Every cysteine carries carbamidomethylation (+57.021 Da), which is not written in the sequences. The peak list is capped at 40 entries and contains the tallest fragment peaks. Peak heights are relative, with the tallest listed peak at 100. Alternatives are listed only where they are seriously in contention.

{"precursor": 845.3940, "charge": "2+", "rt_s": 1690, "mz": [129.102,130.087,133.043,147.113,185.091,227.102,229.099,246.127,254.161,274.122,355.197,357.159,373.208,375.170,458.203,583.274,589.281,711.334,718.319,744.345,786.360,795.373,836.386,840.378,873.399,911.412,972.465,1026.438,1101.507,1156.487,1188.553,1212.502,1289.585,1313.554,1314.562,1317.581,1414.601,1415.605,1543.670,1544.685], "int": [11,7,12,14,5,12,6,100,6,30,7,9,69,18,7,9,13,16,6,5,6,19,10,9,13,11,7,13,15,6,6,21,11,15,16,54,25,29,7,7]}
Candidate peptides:
- TREEEVEVESEPEK (firm)
Chemical formula: C69H112N18O31
Precursor error: -0.4 ppm
Matched intensity: 50%
Bonds covered: 7 of 13
Protein match: Heat shock protein 90 (GL50803_0098054, A0A644F9H9)
Neutral mass: 1688.773 Da
Marked peaks: 129.102 = y1-18; 130.087 = y1-17; 147.113 = y1; 227.102 = int. EP; 355.197 = y3-18; 373.208 = y3; 589.281 = y5; 718.319 = y6; 744.345 = b6; 786.360 = y13-17^2+; 836.386 = parent-18^2+; 873.399 = b7; 972.465 = b8; 1101.507 = b9; 1188.553 = b10; 1289.585 = a11; 1317.581 = b11; 1414.601 = y12-18; 1415.605 = y12-17; 1543.670 = b13; 1544.685 = b13 iso1

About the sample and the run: The material is from Giardia lamblia ATCC 50803. Conditions of this sample: material: trophozoite cells; medium: TYI-S-33; strain: WB-C6; genotype: parental, metronidazole sensitive. The proteins had been digested by trypsin. The fragmentation method was HCD, and the measurements were made on Q Exactive Plus.